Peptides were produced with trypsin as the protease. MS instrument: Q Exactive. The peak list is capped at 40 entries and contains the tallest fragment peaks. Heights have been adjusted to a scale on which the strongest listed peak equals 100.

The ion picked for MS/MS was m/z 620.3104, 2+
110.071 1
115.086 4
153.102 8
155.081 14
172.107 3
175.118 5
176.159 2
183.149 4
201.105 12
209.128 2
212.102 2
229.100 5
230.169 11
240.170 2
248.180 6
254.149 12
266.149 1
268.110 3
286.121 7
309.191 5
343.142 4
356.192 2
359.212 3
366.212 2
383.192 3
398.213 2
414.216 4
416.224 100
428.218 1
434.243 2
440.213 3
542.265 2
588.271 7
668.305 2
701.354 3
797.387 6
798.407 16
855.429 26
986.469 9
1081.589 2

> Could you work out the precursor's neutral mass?
The calculation (m/z − 1.00728) × 2 returns 1238.606 Da.

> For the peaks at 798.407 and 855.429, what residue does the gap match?
Peak-to-peak difference 57.022; matches glycine (G), residue mass 57.021.

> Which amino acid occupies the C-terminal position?
Arginine, R.

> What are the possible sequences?
VGPMGPIGDPGSR
Confidence: 0.99

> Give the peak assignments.
175.118	y1
416.224	y4
588.271	y6
701.354	y7
798.407	y8
855.429	y9
428.218	y9 2+
986.469	y10
542.265	y11 2+
254.149	b3
398.213	y4-H2O
155.081	internal GP
201.105	internal PM-CO
229.100	internal PM
286.121	internal GPM
343.142	internal GPMG
383.192	internal PIGD

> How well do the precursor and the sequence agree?
The mass error is -1.2 ppm, as the calculated m/z is 620.3112.